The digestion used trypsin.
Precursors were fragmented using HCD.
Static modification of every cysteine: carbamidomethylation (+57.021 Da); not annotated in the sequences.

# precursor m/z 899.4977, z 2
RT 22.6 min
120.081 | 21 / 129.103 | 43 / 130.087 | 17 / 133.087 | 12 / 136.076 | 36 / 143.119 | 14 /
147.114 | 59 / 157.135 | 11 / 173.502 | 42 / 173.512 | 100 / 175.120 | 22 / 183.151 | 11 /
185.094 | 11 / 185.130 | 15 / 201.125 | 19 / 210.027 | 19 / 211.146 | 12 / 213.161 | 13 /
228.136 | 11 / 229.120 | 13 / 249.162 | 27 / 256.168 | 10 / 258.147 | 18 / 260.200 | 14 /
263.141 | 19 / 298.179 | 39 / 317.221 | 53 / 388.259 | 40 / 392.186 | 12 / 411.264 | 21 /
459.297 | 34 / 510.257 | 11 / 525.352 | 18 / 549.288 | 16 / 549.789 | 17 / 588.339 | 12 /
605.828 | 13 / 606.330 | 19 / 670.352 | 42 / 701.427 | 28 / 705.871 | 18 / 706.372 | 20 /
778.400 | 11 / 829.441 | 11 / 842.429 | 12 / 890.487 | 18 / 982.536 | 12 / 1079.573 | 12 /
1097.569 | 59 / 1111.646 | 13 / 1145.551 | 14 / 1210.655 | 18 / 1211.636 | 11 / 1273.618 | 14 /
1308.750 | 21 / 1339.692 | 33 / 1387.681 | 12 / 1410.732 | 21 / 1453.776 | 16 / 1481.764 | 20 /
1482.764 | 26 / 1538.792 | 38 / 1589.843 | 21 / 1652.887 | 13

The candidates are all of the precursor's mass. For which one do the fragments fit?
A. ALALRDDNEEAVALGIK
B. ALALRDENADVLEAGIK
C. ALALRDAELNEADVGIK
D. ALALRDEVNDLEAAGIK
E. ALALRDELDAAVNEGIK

Option D. Series b and y, matched ions: 9 for A, 12 for B, 9 for C, 21 for D and 9 for E.

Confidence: 99%
Fragment matches: y1 at 147.114 | y2 at 260.200 | y3 at 317.221 | y4 at 388.259 | y5 at 459.297 | y6 at 588.339 | y7 at 701.427 | b2 at 185.130 | b3 at 256.168 | b5 at 525.352 | b9 at 982.536 | b10 at 1097.569 | b10++ at 549.288 | b11 at 1210.655 | b11++ at 605.828 | b12 at 1339.692 | b12++ at 670.352 | b13 at 1410.732 | b13++ at 705.871 | b14 at 1481.764 | b15 at 1538.792 | y1-H2O at 129.103 | y1-NH3 at 130.087 | y13-H2O++ at 706.372 | a2 at 157.135 | a14 at 1453.776 | prec-H2O++ at 890.487 | int. EV-CO at 201.125 | int. EV at 229.120 | b10++ 13C at 549.789 | b11++ 13C at 606.330 | b14 13C at 1482.764